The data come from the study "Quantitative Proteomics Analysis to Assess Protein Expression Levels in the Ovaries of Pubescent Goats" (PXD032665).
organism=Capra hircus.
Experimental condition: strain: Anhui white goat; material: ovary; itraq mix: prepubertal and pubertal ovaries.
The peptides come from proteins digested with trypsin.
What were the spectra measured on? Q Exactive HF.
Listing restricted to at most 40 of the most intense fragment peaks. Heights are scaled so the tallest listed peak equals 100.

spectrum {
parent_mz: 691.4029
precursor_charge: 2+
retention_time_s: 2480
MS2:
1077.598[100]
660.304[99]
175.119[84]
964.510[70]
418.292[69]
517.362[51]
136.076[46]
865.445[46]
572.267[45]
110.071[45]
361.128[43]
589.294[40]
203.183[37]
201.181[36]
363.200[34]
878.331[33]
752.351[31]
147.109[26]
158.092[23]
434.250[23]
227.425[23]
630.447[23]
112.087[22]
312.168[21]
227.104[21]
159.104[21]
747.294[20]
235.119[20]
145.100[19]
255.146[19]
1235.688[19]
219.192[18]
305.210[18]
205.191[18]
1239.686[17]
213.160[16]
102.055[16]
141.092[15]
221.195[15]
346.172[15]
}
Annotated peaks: imm. E = 102.06, imm. R-NH3 = 112.09, imm. Y = 136.08, y1-NH3 = 158.09, y1 = 175.12, int. VL = 213.16, int. PE = 227.10, tag ion = 305.21, y3-NH3 = 346.17, y3 = 363.20, b1 = 418.29, b2 = 517.36, y5-NH3 = 572.27, y5 = 589.29, b3 = 630.45, y6 = 752.35, y7 = 865.45, y8 = 964.51
Proposed sequence: [+304.2054]-LVLYPETSR
Confidence: 99%
Alternative assignments: -
Mods: an iTRAQ 8-plex tag on the N-terminus | Elemental formula: C56[13C]7H104N15[15N]O18 | Precursor error: -0.5 ppm | Matched intensity: 49% | From protein: Torsin-4A (TOR4A, A0A452E3F8) | Observed mass: 1380.791 Da | Order not shown by the fragments: P5-E6, T7-S8